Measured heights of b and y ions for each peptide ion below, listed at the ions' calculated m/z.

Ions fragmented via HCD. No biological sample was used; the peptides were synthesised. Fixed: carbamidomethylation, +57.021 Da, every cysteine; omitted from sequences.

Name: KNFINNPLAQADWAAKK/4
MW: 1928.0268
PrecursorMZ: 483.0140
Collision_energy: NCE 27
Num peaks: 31
147.11 7 y1
209.14 1 y4^2+
243.15 2 b2
275.21 4 y2
302.18 14 y5^2+
309.17 3 b5^2+
330.18 1 y9^3+
346.24 9 y3
359.70 2 y6^2+
366.20 12 b6^2+
390.21 12 b3
395.22 5 y7^2+
400.22 56 y11^3+
414.72 3 b7^2+
417.28 16 y4
438.24 2 y12^3+
459.25 8 y8^2+
494.76 66 y9^2+
503.30 20 b4
551.31 32 y10^2+
599.83 100 y11^2+
603.36 14 y5
617.34 21 b5
656.85 7 y12^2+
713.88 2 y13^2+
718.39 6 y6
731.38 26 b6
789.43 13 y7
917.48 3 y8
988.52 6 y9
1101.61 2 y10

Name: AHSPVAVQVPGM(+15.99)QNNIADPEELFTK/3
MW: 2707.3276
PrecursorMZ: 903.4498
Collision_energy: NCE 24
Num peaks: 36
147.11 3 y1
209.10 6 b2
248.16 5 y2
296.14 7 b3
331.68 3 b7^2+
395.23 8 y3
395.71 4 b8^2+
432.23 3 y7^2+
445.25 3 b9^2+
492.26 6 b5
508.31 5 y4
563.29 7 b6
637.36 2 y5
662.36 15 b7
716.85 2 b14^2+
759.88 3 y13^2+
773.88 8 b15^2+
790.42 25 b8
830.42 19 b16^2+
863.45 34 y7
865.94 4 b17^2+
889.49 88 b9
910.43 100 y16^2+
923.45 3 b18^2+
959.96 10 y17^2+
978.48 16 y8
1023.99 2 y18^2+
1043.56 2 b11
1049.52 42 y9
1162.60 9 y10
1190.60 4 b12
1276.64 6 y11
1318.66 1 b13
1390.68 3 y12
1518.74 2 y13
1819.85 4 y16

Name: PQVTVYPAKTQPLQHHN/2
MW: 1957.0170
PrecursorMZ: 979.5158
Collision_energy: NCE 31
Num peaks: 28
226.12 100 b2
270.12 41 y2
325.19 80 b3
407.18 24 y3
426.23 38 b4
525.30 28 b5
535.24 6 y4
635.84 7 y11^2+
648.32 3 y5
688.37 22 b6
717.37 5 y12^2+
745.37 43 y6
817.43 5 y14^2+
844.96 4 b15^2+
866.96 9 y15^2+
913.49 9 b16^2+
974.48 11 y8
984.55 4 b9
1085.60 4 b10
1102.58 5 y9
1213.66 9 b11
1270.67 80 y11
1433.73 33 y12
1532.80 8 y13
1551.85 4 b14
1633.84 7 y14
1688.91 6 b15
1732.91 4 y15

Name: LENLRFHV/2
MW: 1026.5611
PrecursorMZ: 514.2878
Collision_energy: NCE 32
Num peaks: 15
118.09 19 y1
243.13 36 b2
255.15 18 y2
357.18 9 b3
393.22 17 y6^2+
402.21 9 y3
455.75 32 b7^2+
457.75 31 y7^2+
558.31 20 y4
626.36 22 b5
671.40 12 y5
773.43 26 b6
785.44 100 y6
910.49 16 b7
914.48 58 y7

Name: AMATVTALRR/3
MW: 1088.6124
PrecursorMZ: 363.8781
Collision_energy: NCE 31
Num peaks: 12
175.12 52 y1
203.08 9 b2
222.66 2 y3^2+
258.17 2 y4^2+
308.70 6 y5^2+
358.23 14 y6^2+
408.76 32 y7^2+
444.27 100 y8^2+
509.79 18 y9^2+
515.34 13 y4
616.39 12 y5
715.46 5 y6

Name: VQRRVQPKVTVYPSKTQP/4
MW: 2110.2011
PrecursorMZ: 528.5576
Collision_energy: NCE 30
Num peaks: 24
116.07 37 y1
244.13 2 y2
280.66 3 y5^2+
329.18 52 y6^2+
384.24 3 b3
398.25 3 b10^3+
410.71 18 y7^2+
431.27 9 b11^3+
473.27 4 y4
485.62 19 b12^3+
496.81 6 b8^2+
517.98 4 b13^3+
546.34 20 b9^2+
546.99 3 b14^3+
560.30 16 y5
589.68 4 b15^3+
596.87 15 b10^2+
623.37 7 b16^3+
646.40 68 b11^2+
657.36 100 y6
666.05 19 b17^3+
727.93 52 b12^2+
819.98 4 b14^2+
820.42 16 y7

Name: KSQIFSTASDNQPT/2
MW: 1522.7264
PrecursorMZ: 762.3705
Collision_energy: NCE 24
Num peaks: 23
120.07 2 y1
217.12 100 y2
344.19 2 b3
345.18 3 y3
457.28 9 b4
590.29 4 b11^2+
604.35 11 b5
654.31 19 b12^2+
661.28 3 y6
691.38 5 b6
702.84 3 b13^2+
732.32 2 y7
792.43 5 b7
833.36 2 y8
863.46 9 b8
920.40 2 y9
950.49 4 b9
1065.52 5 b10
1067.46 2 y10
1179.56 8 b11
1180.55 3 y11
1307.62 57 b12
1308.61 24 y12

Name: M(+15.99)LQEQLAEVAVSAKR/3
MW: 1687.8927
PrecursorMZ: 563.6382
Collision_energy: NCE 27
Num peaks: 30
175.12 5 y1
231.15 2 y4^2+
261.13 22 b2
280.68 5 y5^2+
316.20 10 y6^2+
365.73 11 y7^2+
374.25 7 y3
389.19 18 b3
430.25 7 y8^2+
461.28 27 y4
465.77 18 y9^2+
518.23 3 b4
522.31 20 y10^2+
560.35 31 y5
586.34 20 y11^2+
631.39 44 y6
646.29 12 b5
650.86 58 y12^2+
714.89 100 y13^2+
730.46 19 y7
759.37 10 b6
771.44 16 y14^2+
830.41 8 b7
859.50 20 y8
930.54 11 y9
959.45 15 b8
1043.62 3 y10
1058.52 2 b9
1129.56 2 b10
1171.68 1 y11

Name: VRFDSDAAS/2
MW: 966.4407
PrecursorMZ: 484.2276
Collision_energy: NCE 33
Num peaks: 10
106.05 20 y1
177.09 9 y2
256.18 3 b2
360.67 3 b6^2+
396.19 1 b7^2+
518.27 11 b4
605.30 4 b5
720.33 100 b6
791.37 66 b7
862.41 15 b8

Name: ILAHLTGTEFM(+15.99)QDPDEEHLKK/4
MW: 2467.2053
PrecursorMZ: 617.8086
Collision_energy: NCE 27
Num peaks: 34
147.11 4 y1
227.18 16 b2
275.21 7 y2
392.22 3 y6^2+
435.27 9 b4
462.55 14 y11^3+
468.76 13 b9^2+
498.26 100 y8^2+
511.57 43 y12^3+
525.35 3 y4
542.30 13 b10^2+
548.36 12 b5
555.77 26 y9^2+
588.27 3 y14^3+
619.80 42 y10^2+
649.40 10 b6
693.32 80 y11^2+
694.31 10 b18^3+
706.42 4 b7
724.34 9 y18^3+
748.02 33 y19^3+
766.86 65 y12^2+
783.44 9 y6
785.71 32 y20^3+
807.47 14 b8
831.38 17 y13^2+
910.41 9 y15^2+
936.51 52 b9
960.94 10 y16^2+
995.52 41 y8
1017.48 13 y17^2+
1083.58 12 b10
1110.54 3 y9
1238.60 3 y10